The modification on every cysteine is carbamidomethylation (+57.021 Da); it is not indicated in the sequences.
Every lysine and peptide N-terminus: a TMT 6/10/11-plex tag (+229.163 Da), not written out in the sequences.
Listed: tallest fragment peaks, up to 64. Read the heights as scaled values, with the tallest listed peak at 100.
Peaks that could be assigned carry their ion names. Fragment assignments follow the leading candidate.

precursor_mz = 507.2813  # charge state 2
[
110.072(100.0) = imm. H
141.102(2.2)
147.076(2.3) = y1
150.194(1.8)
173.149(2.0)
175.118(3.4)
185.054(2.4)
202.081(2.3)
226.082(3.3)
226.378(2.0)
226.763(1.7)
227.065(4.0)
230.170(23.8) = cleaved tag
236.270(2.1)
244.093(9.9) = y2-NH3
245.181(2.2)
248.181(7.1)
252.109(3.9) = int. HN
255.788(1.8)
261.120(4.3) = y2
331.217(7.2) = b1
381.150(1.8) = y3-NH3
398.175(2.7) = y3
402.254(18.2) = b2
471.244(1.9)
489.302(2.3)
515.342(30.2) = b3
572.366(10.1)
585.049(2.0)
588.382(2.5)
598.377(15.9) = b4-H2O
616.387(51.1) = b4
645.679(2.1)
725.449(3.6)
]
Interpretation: TALTHNQ (high)
PTMs: only the fixed ones; Theoretical neutral mass: 1012.5504 Da; Cleavages seen: 6 of 6; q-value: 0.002; Cleavage: one end was not made by the enzyme

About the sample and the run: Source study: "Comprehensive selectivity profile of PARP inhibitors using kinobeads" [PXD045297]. The sample is from Homo sapiens. Sample details: material: lysate mix of HEK293, K-562, HepG2 cells and placenta; method: kinobeads pull-down, TMT labelled. The peptides result from digestion with trypsin.